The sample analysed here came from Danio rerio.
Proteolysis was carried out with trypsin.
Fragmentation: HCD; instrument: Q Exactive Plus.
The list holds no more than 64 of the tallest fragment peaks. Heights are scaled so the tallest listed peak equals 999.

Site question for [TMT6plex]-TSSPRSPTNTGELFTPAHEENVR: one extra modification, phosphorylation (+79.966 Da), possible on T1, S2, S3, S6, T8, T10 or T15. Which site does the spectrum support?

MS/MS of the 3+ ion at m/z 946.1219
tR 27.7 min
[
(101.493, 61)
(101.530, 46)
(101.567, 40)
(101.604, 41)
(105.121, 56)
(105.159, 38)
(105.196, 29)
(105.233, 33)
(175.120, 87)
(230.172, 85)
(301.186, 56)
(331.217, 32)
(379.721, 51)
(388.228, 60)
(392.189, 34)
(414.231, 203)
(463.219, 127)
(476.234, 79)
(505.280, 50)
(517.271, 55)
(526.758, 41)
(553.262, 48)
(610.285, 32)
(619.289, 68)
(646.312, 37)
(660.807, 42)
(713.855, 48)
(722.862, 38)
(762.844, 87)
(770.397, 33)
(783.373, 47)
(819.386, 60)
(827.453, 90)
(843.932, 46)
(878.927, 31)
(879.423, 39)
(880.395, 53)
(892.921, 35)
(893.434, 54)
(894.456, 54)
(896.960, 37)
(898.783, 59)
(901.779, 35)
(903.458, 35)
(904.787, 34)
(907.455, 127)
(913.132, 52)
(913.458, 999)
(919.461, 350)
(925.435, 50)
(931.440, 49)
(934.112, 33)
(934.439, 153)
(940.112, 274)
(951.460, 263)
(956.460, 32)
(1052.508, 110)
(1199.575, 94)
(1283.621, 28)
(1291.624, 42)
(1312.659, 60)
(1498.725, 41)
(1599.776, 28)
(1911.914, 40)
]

The modification resides on S6; written in full, [TMT6plex]-TSSPRS[Phospho]PTNTGELFTPAHEENVR. A modification at S6 accounts for b6^2+ at 463.219, b6 at 925.435 and y17 at 1911.914, whereas one at T8 does not. There is a fit between b5^2+ at 379.721 and b3 at 505.280 and S6, and none between b5^2+ at 379.721 and b3 at 505.280 and S3. For b5^2+ at 379.721 and b3 at 505.280, S6 gives a match and placement on S2 gives none.

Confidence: 99%
Peaks accounted for:
175.120,y1
331.217,b1
379.721,b5^2+
388.228,y3
392.189,y6^2+
414.231,b6-98^2+
463.219,b6^2+
476.234,y8^2+
505.280,b3
517.271,y4
526.758,y9^2+
553.262,b8-18^2+
610.285,b9-18^2+
619.289,b9^2+
646.312,y5
660.807,b10-18^2+
713.855,b12-98^2+
762.844,b12^2+
770.397,b13-98^2+
783.373,y6
819.386,b13^2+
827.453,b6-98
843.932,b14-98^2+
892.921,b14^2+
894.456,b15-98^2+
913.458,p-98^3+
925.435,b6
934.439,y8-17
940.112,p-18^3+
951.460,y8
956.460,y17^2+
1052.508,y9
1199.575,y10
1312.659,y11
1498.725,y13
1599.776,y14
1911.914,y17